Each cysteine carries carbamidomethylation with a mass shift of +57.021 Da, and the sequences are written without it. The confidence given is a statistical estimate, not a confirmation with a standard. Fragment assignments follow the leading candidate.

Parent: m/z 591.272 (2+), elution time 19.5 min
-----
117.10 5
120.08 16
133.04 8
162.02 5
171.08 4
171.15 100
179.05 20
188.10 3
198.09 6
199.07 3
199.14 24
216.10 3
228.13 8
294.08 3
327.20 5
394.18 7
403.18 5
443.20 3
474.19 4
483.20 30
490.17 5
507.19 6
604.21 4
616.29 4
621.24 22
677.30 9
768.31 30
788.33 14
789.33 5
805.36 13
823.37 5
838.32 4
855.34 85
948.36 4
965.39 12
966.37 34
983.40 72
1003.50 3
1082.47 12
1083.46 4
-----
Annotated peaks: imm(F) = 120.08; imm(C(cam)) = 133.04; a2 = 171.15; y1 = 179.05; int QS-CO = 188.10; int QS-H2O = 198.09; b2 = 199.14; int QS = 216.10; int VQ = 228.13; y2 = 294.08; b3 = 327.20; int NRGD = 443.20; y8-H2O^2 = 483.20; y4-NH3 = 490.17; y4 = 507.19; y5-NH3 = 604.21; y5 = 621.24; y6 = 768.31; y7-NH3 = 838.32; y7 = 855.34; y8-H2O = 965.39; y8-NH3 = 966.37; y8 = 983.40; b9 = 1003.50; y9 = 1082.47
Potential peptides:
#1 VVQSFNRGDC	high
Modified residues: only the fixed ones
Calculated mass: 1180.5295 Da
Precursor neutral mass: 1180.529 Da
Peptide ends: one end was not made by the enzyme
Residues whose order the peaks leave open: R7-G8

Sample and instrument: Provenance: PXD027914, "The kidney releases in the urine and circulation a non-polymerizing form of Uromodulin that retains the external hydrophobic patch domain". The sample material stems from Homo sapiens. Conditions of this sample: material: urine; method: Orbitrap Exploris 480, FAIMS 3 compensation voltages, 180 min gradient. Digestion of the proteins employed trypsin. Fragment ions were generated by HCD.